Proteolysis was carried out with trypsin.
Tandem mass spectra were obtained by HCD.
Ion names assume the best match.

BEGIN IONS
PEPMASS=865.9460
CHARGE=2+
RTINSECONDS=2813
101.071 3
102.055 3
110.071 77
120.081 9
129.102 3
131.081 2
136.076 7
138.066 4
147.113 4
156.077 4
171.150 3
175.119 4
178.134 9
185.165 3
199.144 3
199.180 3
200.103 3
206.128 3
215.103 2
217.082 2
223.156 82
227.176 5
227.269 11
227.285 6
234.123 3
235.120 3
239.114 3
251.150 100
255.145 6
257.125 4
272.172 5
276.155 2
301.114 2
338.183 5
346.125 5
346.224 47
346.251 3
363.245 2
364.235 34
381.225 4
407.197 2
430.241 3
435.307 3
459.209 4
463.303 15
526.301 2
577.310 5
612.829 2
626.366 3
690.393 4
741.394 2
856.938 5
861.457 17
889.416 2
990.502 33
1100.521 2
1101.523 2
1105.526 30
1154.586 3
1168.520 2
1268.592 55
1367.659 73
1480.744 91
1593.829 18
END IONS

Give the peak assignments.
E immonium: 102.055
H immonium: 110.071
F immonium: 120.081
Y immonium: 136.076
y1: 175.119
int LI-CO: 199.180
a2: 223.156
int LI: 227.176
b2: 251.150
y2-NH3: 255.145
y2: 272.172
int EGN: 301.114
b3-H2O: 346.224
b3: 364.235
y4: 430.241
a4: 435.307
b4: 463.303
y5: 577.310
b5: 626.366
y6: 690.393
b6: 741.394
p-H2O++: 856.938
y8: 861.457
y9: 990.502
y10: 1105.526
b10: 1154.586
y11: 1268.592
y12: 1367.659
y13: 1480.744
y14: 1593.829

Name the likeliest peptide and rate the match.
{"HLIVYDEGNLFSAPR": "almost certain"}

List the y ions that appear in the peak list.
y1, y2, y4, y5, y6, y8, y9, y10, y11, y12, y13 and y14.

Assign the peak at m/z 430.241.
m/z 430.241 is y4: the last 4 residues (SAPR), charge 1+.

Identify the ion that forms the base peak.
The ion observed at m/z 251.150 is b2. It represents the first 2 residues (HL), charge 1+.

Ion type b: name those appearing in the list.
b2, b3, b4, b5, b6 and b10.